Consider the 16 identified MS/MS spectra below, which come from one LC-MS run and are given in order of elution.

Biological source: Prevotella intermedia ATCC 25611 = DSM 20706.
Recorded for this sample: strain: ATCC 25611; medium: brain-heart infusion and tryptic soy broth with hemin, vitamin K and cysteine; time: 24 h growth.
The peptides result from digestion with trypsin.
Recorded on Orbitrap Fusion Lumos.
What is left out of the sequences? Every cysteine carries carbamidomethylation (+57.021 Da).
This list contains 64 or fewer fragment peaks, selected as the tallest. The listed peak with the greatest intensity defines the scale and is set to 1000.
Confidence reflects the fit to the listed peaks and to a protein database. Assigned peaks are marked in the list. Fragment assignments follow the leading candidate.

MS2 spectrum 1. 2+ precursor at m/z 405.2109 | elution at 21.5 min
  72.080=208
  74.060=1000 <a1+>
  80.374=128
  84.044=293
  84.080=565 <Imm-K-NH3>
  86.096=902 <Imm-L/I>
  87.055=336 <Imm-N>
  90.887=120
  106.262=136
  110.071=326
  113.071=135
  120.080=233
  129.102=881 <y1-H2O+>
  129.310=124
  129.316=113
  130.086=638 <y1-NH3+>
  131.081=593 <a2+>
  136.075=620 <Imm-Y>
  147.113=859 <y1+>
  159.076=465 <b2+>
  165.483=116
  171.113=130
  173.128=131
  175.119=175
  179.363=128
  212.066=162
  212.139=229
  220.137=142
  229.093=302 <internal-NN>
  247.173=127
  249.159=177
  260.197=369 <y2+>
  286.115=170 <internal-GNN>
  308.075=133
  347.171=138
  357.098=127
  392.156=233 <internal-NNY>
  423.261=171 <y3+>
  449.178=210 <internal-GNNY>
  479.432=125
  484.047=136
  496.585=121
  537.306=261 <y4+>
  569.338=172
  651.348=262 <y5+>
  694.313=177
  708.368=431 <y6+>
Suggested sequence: TGNNYLK
Estimated confidence: secure
Runners-up: nothing close

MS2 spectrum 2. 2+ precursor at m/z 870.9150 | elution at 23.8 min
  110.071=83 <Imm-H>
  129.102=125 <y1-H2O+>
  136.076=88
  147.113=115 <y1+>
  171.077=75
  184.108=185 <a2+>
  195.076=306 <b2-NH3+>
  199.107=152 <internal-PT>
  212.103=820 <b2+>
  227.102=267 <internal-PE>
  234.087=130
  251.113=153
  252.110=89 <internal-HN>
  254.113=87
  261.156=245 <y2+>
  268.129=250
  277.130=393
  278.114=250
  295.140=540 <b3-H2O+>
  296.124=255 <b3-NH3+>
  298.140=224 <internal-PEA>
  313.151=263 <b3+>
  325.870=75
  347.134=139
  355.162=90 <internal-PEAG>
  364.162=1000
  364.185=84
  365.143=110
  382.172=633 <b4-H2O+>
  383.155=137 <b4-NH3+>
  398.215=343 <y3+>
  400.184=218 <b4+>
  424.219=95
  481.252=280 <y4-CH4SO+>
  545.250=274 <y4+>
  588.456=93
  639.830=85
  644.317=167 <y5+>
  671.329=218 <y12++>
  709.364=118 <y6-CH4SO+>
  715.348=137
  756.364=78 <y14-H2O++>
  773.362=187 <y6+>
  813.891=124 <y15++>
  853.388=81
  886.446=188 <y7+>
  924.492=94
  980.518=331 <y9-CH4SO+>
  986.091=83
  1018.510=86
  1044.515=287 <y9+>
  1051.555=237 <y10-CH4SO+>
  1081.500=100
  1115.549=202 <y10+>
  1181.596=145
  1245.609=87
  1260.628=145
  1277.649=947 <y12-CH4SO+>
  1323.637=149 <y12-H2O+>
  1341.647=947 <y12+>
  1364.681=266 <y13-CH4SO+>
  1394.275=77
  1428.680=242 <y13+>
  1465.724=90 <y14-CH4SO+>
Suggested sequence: NPTSPEAGTLEVM[Oxidation]HNK
Estimated confidence: secure
Runners-up: nothing close

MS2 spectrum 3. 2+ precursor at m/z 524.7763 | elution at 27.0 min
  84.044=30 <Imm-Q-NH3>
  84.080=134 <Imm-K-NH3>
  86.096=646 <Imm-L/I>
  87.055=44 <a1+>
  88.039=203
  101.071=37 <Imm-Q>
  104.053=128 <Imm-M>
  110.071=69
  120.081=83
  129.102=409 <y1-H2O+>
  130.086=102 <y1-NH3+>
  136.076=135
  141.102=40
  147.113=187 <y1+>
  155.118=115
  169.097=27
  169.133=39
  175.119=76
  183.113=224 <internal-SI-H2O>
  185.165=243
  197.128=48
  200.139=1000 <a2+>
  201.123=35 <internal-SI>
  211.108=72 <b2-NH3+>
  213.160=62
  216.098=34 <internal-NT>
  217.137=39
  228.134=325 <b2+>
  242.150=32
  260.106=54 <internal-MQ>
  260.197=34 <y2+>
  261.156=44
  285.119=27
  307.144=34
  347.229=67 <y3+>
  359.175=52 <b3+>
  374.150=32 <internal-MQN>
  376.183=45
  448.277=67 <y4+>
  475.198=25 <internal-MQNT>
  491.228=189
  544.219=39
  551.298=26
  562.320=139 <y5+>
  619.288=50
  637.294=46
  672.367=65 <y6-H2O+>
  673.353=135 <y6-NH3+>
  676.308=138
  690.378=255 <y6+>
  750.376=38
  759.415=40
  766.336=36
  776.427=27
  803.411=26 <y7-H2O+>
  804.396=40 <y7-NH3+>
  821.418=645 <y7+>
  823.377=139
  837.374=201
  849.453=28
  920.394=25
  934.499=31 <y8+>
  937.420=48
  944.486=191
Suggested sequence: NLMQNTSIK
Estimated confidence: secure
Runners-up: nothing close
Likely also present: VIAENFDGGK [z=2] - b2+ 213.16, y3+ 261.16, y4+ 376.18, y6+ 637.29, y7+ 766.34, y8+ 837.37

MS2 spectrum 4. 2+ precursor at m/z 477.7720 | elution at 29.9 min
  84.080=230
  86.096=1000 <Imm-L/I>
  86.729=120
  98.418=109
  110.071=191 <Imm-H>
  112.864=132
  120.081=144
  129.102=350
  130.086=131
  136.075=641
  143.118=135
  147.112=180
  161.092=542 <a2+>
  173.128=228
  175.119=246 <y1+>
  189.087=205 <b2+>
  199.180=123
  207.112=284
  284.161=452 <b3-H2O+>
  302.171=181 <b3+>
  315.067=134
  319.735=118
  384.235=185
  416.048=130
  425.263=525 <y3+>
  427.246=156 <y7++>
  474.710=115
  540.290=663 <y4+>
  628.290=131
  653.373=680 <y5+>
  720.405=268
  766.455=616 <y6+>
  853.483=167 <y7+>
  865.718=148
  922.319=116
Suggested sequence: TSLLDHIR
Estimated confidence: secure
Runners-up: nothing close

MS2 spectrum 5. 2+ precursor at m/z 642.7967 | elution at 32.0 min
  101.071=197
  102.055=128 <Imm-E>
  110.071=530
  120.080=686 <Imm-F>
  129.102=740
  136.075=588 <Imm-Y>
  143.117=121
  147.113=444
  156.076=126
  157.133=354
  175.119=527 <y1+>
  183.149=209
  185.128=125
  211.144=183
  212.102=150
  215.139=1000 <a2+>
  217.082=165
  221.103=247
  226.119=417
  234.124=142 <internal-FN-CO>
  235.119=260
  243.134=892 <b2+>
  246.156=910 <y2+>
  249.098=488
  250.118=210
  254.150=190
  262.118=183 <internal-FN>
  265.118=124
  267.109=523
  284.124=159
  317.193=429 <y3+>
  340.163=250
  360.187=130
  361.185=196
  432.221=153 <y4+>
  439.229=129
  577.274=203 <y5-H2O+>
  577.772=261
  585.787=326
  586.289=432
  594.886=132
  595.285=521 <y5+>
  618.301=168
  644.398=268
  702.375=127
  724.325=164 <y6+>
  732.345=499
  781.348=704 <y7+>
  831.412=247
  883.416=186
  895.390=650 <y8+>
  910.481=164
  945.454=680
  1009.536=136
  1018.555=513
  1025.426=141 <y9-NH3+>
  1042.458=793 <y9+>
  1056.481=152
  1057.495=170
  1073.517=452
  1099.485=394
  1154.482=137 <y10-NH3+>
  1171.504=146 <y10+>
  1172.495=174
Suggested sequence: LEFNGEYDAAR
Estimated confidence: secure
Runners-up: nothing close

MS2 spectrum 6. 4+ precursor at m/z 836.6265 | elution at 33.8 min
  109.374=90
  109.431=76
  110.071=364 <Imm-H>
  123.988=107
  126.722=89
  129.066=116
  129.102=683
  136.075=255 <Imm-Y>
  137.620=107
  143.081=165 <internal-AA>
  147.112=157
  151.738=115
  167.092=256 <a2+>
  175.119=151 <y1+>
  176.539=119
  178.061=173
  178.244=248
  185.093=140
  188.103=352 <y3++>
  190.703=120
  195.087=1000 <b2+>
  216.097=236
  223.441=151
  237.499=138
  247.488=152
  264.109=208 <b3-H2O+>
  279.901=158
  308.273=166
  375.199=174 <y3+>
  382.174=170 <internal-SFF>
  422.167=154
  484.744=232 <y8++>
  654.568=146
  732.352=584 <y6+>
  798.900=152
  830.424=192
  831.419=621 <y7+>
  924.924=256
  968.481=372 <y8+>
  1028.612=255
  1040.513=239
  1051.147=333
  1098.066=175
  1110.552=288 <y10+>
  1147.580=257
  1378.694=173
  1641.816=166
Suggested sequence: GHSFFIM[Oxidation]HEKYEEM[Oxidation]YNSAAAHVDEIAER
Estimated confidence: probable
Runners-up: nothing close

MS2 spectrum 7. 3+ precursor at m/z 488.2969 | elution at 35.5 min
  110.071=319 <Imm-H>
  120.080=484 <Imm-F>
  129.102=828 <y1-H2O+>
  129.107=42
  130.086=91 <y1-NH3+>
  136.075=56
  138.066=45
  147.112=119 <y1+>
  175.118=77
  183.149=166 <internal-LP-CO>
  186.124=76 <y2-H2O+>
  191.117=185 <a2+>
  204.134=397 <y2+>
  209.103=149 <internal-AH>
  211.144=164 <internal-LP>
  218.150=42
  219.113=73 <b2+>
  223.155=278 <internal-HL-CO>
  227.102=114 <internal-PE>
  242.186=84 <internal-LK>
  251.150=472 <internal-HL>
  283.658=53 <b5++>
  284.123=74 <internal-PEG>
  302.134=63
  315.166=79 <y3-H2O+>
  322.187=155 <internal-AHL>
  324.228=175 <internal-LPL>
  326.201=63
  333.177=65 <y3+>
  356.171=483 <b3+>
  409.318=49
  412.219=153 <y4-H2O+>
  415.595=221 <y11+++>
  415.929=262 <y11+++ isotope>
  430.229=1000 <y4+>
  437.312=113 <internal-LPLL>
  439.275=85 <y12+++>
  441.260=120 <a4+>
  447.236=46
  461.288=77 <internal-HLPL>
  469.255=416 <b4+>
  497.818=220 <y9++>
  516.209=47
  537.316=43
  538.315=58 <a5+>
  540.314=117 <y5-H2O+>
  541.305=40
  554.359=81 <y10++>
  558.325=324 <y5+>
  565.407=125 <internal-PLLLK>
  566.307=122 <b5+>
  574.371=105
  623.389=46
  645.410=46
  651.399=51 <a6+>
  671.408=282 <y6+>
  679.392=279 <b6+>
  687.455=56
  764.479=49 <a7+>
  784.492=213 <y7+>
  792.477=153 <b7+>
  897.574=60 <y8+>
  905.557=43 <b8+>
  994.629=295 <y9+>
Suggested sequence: FAHLPLLLKPEGK
Estimated confidence: secure
Runners-up: nothing close

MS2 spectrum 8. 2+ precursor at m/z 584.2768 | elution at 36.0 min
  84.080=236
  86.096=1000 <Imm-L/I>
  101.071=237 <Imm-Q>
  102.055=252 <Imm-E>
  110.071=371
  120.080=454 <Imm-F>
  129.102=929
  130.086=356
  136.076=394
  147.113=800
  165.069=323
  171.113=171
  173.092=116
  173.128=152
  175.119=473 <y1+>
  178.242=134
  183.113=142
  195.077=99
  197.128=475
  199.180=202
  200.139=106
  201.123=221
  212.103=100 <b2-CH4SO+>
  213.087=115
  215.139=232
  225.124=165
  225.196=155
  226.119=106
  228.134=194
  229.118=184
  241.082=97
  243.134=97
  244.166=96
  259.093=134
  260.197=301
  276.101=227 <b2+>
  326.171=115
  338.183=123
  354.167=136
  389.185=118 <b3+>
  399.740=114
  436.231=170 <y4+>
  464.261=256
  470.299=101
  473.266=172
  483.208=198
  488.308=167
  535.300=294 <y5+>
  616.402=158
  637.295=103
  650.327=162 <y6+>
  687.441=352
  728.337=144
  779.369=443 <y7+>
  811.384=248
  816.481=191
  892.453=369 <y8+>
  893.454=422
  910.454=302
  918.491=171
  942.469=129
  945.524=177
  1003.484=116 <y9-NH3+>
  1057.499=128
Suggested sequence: M[Oxidation]QLEDVFGGR
Estimated confidence: secure
Runners-up: nothing close

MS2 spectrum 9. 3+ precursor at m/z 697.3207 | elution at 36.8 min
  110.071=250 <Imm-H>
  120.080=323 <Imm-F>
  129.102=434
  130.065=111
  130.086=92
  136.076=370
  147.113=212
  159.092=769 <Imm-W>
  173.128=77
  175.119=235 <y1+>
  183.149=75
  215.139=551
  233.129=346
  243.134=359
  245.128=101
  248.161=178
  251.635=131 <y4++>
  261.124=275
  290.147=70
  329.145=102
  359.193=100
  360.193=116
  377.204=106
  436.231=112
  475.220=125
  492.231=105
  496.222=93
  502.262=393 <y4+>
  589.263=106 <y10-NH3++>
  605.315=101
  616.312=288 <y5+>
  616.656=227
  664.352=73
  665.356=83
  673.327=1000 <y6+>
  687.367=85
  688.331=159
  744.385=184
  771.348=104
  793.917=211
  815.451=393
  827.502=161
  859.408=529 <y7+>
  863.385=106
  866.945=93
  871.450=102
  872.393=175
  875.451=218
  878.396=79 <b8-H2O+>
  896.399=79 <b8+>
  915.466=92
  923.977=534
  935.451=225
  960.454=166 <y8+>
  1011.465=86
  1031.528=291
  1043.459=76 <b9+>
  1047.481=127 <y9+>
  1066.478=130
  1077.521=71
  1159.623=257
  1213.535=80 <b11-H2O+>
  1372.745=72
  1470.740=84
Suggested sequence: WNNGHSLSFSTWGNPTER
Estimated confidence: probable
Runners-up: nothing close

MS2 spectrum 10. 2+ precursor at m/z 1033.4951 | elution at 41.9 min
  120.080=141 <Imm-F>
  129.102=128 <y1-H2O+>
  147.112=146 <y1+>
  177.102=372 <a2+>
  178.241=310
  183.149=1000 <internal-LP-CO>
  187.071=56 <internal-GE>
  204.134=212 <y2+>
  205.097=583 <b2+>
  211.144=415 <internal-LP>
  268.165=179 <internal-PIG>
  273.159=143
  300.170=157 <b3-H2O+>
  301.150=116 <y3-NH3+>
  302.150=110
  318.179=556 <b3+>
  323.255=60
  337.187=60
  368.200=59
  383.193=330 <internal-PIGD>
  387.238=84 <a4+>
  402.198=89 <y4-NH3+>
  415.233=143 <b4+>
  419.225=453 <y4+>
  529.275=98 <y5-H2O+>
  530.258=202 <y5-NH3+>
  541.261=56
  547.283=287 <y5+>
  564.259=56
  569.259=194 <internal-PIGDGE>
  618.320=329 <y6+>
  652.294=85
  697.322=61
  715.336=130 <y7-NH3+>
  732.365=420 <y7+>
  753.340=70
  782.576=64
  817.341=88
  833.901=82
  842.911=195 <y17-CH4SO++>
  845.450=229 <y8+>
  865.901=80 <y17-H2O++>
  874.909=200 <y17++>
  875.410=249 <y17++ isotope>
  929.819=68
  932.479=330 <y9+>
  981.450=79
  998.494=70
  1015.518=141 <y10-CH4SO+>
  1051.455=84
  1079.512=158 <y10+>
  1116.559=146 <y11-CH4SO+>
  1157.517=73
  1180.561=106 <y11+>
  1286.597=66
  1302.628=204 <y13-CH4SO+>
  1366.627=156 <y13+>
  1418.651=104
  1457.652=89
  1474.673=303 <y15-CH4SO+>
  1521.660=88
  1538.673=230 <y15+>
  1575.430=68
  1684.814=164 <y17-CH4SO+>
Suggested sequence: GFLPIGDGETM[Oxidation]SLNAQTNGK
Estimated confidence: secure
Runners-up: nothing close

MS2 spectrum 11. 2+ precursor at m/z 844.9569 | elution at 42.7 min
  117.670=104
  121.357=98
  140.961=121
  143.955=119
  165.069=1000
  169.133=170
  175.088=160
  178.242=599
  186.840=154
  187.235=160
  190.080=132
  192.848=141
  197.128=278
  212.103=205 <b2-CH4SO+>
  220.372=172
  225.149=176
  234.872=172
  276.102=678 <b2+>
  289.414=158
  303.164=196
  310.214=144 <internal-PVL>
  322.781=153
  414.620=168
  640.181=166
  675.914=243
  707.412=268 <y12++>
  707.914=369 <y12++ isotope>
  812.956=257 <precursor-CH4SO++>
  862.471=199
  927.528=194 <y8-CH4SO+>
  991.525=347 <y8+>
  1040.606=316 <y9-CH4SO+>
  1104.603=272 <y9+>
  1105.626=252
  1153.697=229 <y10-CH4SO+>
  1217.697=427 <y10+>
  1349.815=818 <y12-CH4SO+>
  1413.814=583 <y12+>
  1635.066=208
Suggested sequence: M[Oxidation]QPVLLEIIRGEM[Oxidation]K
Estimated confidence: probable
Runners-up: nothing close

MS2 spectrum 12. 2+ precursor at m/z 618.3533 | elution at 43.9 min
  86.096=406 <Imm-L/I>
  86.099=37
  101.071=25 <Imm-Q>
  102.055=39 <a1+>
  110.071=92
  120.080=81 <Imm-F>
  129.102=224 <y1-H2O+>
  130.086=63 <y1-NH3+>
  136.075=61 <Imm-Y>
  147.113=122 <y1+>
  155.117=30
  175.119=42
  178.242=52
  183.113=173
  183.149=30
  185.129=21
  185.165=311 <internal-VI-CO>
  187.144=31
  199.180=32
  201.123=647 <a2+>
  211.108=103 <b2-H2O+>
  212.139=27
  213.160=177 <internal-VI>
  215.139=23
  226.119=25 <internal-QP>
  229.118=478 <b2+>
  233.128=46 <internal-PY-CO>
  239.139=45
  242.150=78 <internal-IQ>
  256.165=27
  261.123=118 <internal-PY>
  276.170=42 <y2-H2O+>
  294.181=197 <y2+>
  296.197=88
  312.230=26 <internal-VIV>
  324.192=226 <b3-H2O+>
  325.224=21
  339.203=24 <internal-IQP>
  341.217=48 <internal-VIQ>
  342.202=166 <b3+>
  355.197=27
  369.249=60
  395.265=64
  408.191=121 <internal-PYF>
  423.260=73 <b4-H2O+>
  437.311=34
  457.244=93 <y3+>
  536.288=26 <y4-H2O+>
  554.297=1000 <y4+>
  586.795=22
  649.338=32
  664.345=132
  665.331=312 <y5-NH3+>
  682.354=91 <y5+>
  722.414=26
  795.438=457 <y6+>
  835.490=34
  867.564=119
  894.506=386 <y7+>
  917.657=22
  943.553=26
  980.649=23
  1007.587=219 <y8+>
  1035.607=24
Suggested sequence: EVIVIQPYFK
Estimated confidence: secure
Runners-up: nothing close

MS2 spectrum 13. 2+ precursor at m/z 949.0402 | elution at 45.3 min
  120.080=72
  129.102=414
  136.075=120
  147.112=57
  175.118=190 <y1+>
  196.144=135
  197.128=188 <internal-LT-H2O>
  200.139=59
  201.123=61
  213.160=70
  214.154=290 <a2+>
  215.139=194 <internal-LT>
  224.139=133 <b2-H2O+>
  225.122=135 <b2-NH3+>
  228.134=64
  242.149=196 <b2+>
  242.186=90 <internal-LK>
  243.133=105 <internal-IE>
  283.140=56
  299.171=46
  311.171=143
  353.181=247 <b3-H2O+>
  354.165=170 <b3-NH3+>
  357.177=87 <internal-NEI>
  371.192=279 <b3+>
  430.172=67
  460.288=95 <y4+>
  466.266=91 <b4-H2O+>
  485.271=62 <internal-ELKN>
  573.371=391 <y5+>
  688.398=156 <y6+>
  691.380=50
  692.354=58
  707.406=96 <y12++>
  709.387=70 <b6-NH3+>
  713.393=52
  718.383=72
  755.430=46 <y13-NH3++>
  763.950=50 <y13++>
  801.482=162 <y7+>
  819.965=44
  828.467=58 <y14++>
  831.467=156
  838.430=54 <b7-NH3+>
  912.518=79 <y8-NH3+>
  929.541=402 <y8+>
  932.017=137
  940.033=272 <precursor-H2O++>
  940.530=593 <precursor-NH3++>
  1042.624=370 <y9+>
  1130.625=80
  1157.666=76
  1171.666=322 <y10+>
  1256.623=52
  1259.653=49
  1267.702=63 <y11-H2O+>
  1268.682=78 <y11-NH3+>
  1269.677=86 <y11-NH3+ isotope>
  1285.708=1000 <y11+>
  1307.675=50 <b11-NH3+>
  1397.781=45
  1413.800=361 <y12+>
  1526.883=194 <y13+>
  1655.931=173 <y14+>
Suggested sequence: QIELKNEIQLDLTLAR
Estimated confidence: secure
Runners-up: nothing close

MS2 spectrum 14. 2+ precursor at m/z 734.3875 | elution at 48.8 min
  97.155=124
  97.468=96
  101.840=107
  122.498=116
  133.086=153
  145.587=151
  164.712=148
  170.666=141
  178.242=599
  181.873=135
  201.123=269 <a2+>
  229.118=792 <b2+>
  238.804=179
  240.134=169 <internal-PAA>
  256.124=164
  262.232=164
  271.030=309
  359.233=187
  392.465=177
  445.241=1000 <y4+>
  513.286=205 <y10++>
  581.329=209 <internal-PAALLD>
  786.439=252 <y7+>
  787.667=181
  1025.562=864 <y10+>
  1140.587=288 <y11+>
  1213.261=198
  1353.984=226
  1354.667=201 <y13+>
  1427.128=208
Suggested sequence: IDVDPAALLDPSNK
Estimated confidence: probable
Runners-up: nothing close

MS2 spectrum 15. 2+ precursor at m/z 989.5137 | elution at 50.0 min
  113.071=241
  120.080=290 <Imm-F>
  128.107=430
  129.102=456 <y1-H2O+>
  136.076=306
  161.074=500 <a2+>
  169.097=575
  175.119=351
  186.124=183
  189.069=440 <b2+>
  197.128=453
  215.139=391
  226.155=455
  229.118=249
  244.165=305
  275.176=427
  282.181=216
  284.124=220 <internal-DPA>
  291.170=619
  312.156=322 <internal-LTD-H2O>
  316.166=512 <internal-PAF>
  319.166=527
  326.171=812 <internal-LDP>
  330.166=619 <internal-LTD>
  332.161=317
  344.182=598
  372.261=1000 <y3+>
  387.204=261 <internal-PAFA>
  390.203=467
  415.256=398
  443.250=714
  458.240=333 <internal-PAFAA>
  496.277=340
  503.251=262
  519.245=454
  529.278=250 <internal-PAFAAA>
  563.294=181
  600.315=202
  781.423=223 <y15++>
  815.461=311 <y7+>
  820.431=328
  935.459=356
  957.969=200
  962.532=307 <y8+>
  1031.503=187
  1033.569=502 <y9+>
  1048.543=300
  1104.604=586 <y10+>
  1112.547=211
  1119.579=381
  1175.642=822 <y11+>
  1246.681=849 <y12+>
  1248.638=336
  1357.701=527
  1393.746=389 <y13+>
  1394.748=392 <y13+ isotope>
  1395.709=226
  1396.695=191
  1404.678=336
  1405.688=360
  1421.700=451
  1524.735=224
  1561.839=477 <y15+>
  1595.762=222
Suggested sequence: GMLDPAFAAAAFNLTDPKK
Estimated confidence: probable
Runners-up: nothing close

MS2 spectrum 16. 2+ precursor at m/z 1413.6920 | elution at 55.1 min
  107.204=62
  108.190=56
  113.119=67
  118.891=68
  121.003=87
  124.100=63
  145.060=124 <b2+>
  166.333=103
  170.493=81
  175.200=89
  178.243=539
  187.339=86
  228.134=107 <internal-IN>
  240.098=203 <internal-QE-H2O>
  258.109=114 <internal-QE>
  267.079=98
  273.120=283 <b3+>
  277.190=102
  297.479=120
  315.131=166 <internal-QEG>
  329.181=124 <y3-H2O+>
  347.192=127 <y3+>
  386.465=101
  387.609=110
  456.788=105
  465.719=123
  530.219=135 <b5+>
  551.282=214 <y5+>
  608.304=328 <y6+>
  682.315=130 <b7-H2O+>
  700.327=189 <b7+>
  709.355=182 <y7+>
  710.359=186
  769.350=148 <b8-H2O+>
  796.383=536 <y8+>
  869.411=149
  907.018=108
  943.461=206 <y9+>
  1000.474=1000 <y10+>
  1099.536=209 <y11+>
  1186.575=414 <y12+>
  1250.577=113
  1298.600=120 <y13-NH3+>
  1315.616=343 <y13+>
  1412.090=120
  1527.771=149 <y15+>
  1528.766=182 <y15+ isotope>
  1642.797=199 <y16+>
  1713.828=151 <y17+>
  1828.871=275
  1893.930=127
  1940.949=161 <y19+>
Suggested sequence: SGQQEGLSVINADLVESVGFSTGGFEAK
Estimated confidence: secure
Runners-up: nothing close